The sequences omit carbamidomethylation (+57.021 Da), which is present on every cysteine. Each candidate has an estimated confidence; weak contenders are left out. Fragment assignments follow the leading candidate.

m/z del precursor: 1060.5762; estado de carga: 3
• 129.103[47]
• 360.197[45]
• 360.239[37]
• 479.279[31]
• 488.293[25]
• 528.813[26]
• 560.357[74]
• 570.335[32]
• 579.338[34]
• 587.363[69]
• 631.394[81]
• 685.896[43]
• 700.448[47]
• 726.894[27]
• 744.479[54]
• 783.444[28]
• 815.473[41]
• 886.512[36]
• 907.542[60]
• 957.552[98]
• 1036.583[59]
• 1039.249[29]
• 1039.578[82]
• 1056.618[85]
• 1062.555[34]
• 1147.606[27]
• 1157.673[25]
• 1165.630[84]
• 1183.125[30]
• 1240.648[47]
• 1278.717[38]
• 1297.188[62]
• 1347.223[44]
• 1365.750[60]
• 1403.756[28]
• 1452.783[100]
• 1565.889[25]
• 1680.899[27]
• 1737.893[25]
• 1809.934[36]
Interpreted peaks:
360.239  y3
560.357  y5
631.394  y6
744.479  y7
907.542  y8
1036.583  y9
1165.630  y10
1278.717  y11
1365.750  y12
1452.783  y13
726.894  y13 2+
783.444  y14 2+
1680.899  y15
1809.934  y16
1062.555  y19 2+
1147.606  y21 2+
1183.125  y22 2+
1240.648  y23 2+
1297.188  y24 2+
488.293  b4
587.363  b5
700.448  b6
815.473  b7
886.512  b8
957.552  b9
479.279  b9 2+
1056.618  b10
528.813  b10 2+
1157.673  b11
579.338  b11 2+
685.896  b13 2+
129.103  y1-H2O
570.335  b5-NH3
1039.249  p-CH4SO 3+
360.197  internal VM(+15.99)L
1039.578  p-CH4SO 3+ isotope
ID: KVM(+15.99)LVIDAAVTNVEDLSSLEEYLASLGRK, almost certain
PTMs: oxidation on M3
Molecular formula: C139H235N35O47S
Mass error: +8.6 ppm
Backbone bonds with an ion: 21 of 28
From protein: Neuroglobin (NGB, Q9NPG2)
Protein positions: 67-95
Species: Homo sapiens
Residues whose order the peaks leave open: K1-L4, N12-V13, S25-L26, G27-K29

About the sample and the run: This sample is of Homo sapiens origin. Digested with trypsin. Tandem mass spectra were obtained by HCD.